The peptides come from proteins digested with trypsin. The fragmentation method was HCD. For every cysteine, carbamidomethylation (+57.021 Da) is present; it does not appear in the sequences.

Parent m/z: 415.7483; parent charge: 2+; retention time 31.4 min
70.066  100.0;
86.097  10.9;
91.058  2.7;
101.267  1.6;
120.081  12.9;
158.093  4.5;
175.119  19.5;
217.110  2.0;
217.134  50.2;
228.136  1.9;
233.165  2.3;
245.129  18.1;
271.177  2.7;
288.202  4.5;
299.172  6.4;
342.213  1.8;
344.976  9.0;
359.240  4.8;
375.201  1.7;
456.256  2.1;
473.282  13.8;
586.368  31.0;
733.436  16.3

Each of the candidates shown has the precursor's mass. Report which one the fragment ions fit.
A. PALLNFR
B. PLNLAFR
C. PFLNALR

Chosen: C (PFLNALR).

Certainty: 99%
Peaks accounted for: 70.066: P immonium, 217.134: a2, 586.368: y5, 175.119: y1, 245.129: b2, 733.436: y6, 473.282: y4, 120.081: F immonium, 86.097: L/I immonium, 299.172: internal LNA, 359.240: y3, 288.202: y2, 158.093: y1-NH3, 271.177: y2-NH3, 456.256: y4-NH3, 228.136: internal LN, 342.213: y3-NH3, 375.201: internal FLN